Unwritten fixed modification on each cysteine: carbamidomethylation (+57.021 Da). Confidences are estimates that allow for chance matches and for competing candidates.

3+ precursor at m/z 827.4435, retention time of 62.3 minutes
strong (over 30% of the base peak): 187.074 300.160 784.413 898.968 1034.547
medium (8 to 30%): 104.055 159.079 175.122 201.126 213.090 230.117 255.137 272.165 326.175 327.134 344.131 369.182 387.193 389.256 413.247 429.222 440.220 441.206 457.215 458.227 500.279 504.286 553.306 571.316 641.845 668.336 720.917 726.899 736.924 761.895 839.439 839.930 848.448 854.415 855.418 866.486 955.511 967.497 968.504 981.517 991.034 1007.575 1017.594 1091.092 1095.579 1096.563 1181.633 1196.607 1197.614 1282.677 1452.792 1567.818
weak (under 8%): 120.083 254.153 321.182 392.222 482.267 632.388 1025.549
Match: DALLSALTQN(+0.98)GITSIDAYKDTLR
Probability correct: 0.99
Other possibilities: nothing close
Modifications: deamidation on N10; Elemental formula: C107H178N28O39; Calculated mass: 2479.2806 Da; Error: +11.3 ppm; Intensity explained: 63%; Cleavages seen: 17 of 22; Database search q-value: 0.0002; Protein: peptidylprolyl isomerase (BTBSAS_90081, A0A1D2KYS8); Location: 97-119; Precursor neutral mass: 2479.309 Da; Order not shown by the fragments: D1-A2, G11-I12, S14-I15, A17-Y18, T21-L22
Fragment ions: 159.079: a2+, 175.122: y1+, 187.074: b2+, 201.126: internal LS, 230.117: internal TQ, 272.165: a3+, 300.160: b3+, 387.193: internal N(+0.98)GIT, 389.256: y3+, 413.247: b4+, 482.267: b5-H2O+, 500.279: b5+, 504.286: y4+, 553.306: b6-H2O+, 571.316: b6+, 632.388: y5+, 641.845: y11++, 726.899: y13++, 784.413: y14++, 839.439: y15-H2O++, 839.930: y15-NH3++, 848.448: y15++, 866.486: y7+, 898.968: y16++, 955.511: y17++, 981.517: y8+, 991.034: y18++, 1025.549: y19-H2O++, 1034.547: y19++, 1091.092: y20++, 1181.633: y10+, 1282.677: y11+, 1452.792: y13+, 1567.818: y14+

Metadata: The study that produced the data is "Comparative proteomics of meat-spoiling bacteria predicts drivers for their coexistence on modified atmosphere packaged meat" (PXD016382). Protein digestion was performed with trypsin. How were the spectra acquired? On Q Exactive HF-X, using HCD.